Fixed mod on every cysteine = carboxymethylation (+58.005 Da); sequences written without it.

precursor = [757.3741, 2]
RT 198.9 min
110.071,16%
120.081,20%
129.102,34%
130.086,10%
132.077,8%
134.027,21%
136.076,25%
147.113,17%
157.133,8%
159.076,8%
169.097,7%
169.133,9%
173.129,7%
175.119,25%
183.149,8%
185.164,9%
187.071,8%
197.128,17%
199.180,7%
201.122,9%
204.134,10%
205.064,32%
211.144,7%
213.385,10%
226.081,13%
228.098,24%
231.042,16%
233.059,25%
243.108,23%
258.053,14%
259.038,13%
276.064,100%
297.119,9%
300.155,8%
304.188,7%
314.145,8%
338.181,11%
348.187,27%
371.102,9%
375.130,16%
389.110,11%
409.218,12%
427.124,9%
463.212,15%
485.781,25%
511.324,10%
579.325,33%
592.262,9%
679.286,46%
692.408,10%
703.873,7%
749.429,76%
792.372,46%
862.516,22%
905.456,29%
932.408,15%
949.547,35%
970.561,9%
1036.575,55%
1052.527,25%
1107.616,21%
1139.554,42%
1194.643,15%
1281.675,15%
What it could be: {"ACSSASSLGLGLAYR": "99%"}
Modified residues: only the fixed ones; Molecular formula: C63H104N18O23S; Calculated mass: 1512.7242 Da; Error: +6.2 ppm; Share of listed intensity explained: 34%; Bond coverage: 12 of 14; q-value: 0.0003; Measured neutral mass: 1512.734 Da; Peptide ends: one end was not made by the enzyme
Identified fragments: 175.119 y1 | 338.181 y2 | 409.218 y3 | 579.325 y5 | 692.408 y6 | 749.429 y7 | 862.516 y8 | 949.547 y9 | 1036.575 y10 | 1107.616 y11 | 1194.643 y12 | 1281.675 y13 | 233.059 b2 | 389.110 b4-18 | 205.064 a2 | 136.076 imm. Y

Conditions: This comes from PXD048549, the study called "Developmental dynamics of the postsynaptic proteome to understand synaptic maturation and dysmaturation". Organisms in this study: Callithrix jacchus and Mus musculus. The study tracks how the protein composition of the postsynaptic density changes during brain development in mice (2 to 12 weeks) and common marmosets (0 to 24 months) using label-free proteomics of purified postsynaptic density fractions. This dataset holds a single marmoset brain run, so it supports no within-dataset comparison. Sample conditions: health: normal; time: adult; extract: postsynaptic density fraction. Digestion: trypsin. Fragmentation: HCD; instrument: Q Exactive HF-X.